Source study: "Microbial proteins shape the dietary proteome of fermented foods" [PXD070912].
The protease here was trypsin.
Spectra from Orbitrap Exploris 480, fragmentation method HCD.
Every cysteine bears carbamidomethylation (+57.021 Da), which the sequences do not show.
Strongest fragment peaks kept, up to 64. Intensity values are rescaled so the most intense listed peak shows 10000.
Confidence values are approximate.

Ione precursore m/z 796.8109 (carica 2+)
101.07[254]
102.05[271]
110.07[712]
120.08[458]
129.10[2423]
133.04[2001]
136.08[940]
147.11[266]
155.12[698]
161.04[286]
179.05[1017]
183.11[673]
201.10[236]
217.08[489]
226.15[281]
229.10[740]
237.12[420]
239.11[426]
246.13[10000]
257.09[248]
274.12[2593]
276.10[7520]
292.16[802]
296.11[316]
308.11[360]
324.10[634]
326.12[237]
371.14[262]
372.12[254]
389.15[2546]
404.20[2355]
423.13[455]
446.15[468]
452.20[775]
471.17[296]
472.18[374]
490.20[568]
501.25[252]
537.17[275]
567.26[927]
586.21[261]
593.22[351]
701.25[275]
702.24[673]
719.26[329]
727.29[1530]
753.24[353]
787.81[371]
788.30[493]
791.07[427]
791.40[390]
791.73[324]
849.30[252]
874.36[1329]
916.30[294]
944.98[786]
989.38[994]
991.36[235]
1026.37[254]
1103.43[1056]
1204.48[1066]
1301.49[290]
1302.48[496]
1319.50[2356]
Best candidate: CLDTNDFCYKPC (very high, 99%)
Mods: only the fixed ones; Theoretical neutral mass: 1591.6105 Da; Precursor error: -2.1 ppm; Matched intensity: 81%; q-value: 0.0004; Observed mass: 1591.607 Da; Termini: one end was not made by the enzyme; Residues whose order the peaks leave open: C1-L2
Ion assignments:
m/z 179.05: y1
m/z 276.10: y2
m/z 404.20: y3
m/z 567.26: y4
m/z 727.29: y5
m/z 874.36: y6
m/z 989.38: y7
m/z 1103.43: y8
m/z 1204.48: y9
m/z 1319.50: y10
m/z 274.12: b2
m/z 389.15: b3
m/z 490.20: b4
m/z 719.26: b6
m/z 1026.37: b8
m/z 161.04: y1-H2O
m/z 1301.49: y10-H2O
m/z 1302.48: y10-NH3
m/z 371.14: b3-H2O
m/z 472.18: b4-H2O
m/z 701.25: b6-H2O
m/z 702.24: b6-NH3
m/z 849.30: b7-NH3
m/z 133.04: a1
m/z 246.13: a2
m/z 787.81: precursor-H2O²⁺
m/z 788.30: precursor-NH3²⁺
m/z 217.08: int(DT)
m/z 226.15: int(KP)
m/z 292.16: int(YK)
m/z 296.11: int(CY-CO)
m/z 308.11: int(FC)
m/z 324.10: int(CY)
m/z 423.13: int(DFC)
m/z 446.15: int(DTND)
m/z 452.20: int(CYK)
m/z 471.17: int(FCY)
m/z 537.17: int(NDFC)
m/z 120.08: Imm-F
m/z 136.08: Imm-Y